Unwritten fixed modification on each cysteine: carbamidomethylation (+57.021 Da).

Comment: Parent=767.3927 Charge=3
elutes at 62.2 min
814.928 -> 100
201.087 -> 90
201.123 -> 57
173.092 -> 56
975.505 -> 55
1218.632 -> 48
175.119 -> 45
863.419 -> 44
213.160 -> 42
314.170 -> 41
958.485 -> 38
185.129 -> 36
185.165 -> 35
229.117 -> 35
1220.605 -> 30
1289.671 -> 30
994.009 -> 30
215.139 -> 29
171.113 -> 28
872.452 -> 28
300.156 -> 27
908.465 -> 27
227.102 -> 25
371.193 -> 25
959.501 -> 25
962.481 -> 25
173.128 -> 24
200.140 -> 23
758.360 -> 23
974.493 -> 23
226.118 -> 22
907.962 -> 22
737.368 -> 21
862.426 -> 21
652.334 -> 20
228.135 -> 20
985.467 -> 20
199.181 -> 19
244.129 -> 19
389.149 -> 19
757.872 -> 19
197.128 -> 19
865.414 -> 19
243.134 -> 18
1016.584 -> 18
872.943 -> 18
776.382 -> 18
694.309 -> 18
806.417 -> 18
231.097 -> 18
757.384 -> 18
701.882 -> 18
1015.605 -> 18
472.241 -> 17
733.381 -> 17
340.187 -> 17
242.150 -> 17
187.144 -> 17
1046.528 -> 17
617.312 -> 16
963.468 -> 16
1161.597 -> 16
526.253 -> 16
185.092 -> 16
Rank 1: AELATADPELAN[Deamidated]KLEASEATVR [high]
Modifications: deamidation on N12 | Matched intensity: 58% | Backbone bonds with an ion: 15 of 21
Ion assignments: {"173.092": "a2", "173.128": "internal-TV-CO", "175.119": "y1", "185.129": "internal-LA", "201.087": "b2", "201.123": "internal-TV", "215.139": "internal-EL-CO", "227.102": "internal-PE", "243.134": "internal-EL", "244.129": "internal-N[Deamidated]K", "300.156": "internal-LAN[Deamidated]", "314.170": "b3", "340.187": "internal-PEL", "526.253": "internal-PELAN[Deamidated]", "701.882": "y13++", "733.381": "y7", "757.384": "y14-H2O++", "806.417": "y15-NH3++", "814.928": "y15++", "862.426": "y8", "863.419": "b17++", "872.452": "y16++", "907.962": "y17++", "908.465": "y17++ isotope", "958.485": "y18++", "963.468": "b19++", "975.505": "y9", "994.009": "y19++", "1218.632": "y11", "1289.671": "y12"}

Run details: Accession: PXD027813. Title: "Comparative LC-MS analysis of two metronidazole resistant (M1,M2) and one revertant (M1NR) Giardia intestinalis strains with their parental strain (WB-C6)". The analysed material came from Giardia lamblia ATCC 50803. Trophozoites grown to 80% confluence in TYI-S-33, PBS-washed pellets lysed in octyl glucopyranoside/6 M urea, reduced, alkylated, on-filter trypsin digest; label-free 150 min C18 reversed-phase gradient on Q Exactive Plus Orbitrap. Sample details: material: trophozoite cells; medium: TYI-S-33; strain: WB-C6; genotype: parental, metronidazole sensitive. The protease here was trypsin. Instrument: Q Exactive Plus, HCD.